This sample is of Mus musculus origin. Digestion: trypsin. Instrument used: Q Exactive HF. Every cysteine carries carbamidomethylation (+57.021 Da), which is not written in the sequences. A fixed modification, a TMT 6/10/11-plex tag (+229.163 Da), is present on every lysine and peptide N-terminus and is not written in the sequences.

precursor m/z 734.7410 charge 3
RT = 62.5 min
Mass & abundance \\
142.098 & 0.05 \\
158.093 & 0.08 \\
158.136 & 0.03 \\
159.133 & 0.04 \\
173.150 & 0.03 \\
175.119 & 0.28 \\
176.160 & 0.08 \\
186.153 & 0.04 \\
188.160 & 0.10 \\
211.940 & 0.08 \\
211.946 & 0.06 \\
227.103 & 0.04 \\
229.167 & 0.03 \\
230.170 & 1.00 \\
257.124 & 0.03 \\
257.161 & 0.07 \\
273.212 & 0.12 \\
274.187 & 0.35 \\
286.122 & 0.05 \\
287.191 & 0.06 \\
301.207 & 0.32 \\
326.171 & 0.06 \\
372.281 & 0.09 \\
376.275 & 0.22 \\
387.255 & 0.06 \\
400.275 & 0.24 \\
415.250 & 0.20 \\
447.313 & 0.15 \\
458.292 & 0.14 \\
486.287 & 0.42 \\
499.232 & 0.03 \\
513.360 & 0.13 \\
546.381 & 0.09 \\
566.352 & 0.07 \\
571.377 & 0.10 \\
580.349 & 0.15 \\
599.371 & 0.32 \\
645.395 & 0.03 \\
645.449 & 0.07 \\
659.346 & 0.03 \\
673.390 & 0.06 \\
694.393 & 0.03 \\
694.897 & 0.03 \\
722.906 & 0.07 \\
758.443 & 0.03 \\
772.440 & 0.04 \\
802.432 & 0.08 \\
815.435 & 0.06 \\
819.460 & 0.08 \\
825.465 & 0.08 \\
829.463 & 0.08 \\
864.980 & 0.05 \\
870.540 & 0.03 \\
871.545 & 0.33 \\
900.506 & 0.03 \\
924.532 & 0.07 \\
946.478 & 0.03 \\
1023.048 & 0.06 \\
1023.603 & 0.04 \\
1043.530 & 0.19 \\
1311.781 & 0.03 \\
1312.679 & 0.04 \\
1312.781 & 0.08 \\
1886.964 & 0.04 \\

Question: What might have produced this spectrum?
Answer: AVLCEKPMGVNAAEVR
P(correct): 0.99

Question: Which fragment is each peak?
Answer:
230.170  whole tag
274.187  y2
301.207  b1
175.119  y1
400.275  b2
1043.530  y10
580.349  b6++
513.360  b3
273.212  a1
372.281  a2
158.093  y1-NH3
802.432  b5
829.463  b11++
257.161  y2-NH3
722.906  b9++
673.390  b4
815.435  y8
864.980  b12++
286.122  internal PMG
772.440  b10++
659.346  y6
694.897  b8++ isotope
946.478  y9
645.395  a4
900.506  b13++
257.124  internal NAA
694.393  b8++
499.232  internal PMGVN
Likely co-fragmented peptide: GQALPEVVAK/2 at m/z 735.46, with y1 376.275, b2 415.250, y2 447.313, b3 486.287, y3 546.381, b4 599.371, y4 645.449, b6 825.465, y6 871.545, b7 924.532, b8 1023.603